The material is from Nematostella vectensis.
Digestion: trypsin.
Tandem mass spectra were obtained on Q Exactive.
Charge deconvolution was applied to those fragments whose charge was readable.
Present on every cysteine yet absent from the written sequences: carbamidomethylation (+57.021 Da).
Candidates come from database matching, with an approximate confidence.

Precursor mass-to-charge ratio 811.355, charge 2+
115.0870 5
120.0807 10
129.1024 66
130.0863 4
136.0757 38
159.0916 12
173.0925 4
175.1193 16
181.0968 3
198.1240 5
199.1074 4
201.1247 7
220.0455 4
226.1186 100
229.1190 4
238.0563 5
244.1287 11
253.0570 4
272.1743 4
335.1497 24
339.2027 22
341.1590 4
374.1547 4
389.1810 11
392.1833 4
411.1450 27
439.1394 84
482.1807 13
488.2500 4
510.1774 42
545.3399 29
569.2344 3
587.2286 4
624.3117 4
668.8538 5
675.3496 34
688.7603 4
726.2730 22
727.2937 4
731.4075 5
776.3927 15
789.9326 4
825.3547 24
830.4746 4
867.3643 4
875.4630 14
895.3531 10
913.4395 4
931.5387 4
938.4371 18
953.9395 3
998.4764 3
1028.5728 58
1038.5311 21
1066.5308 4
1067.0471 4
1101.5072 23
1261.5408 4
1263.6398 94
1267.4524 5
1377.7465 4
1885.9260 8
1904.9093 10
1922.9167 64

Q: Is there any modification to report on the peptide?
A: The answer is no.

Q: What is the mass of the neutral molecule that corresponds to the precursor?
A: The m/z less the proton mass (1.00728), all multiplied by 2, is 1620.695 Da.

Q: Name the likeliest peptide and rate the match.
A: {"ATSTCYLVFEDCR": "99%"}

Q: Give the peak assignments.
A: {"y1": 175.1193, "y2": 335.1497, "y6": 825.3547, "y7": 938.4371, "y8": 1101.5072, "y9": 1261.5408, "b2": 173.0925, "Imm-F": 120.0807, "Imm-Y": 136.0757}

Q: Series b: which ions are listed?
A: b2.

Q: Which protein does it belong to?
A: Short-chain specific acyl-CoA dehydrogenase, mitochondrial (NEMVEDRAFT_v1g179716, A7RMA8), residues 242 to 254.

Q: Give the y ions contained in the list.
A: y1, y2, y6, y7, y8 and y9.

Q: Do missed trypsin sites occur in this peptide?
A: No site was missed.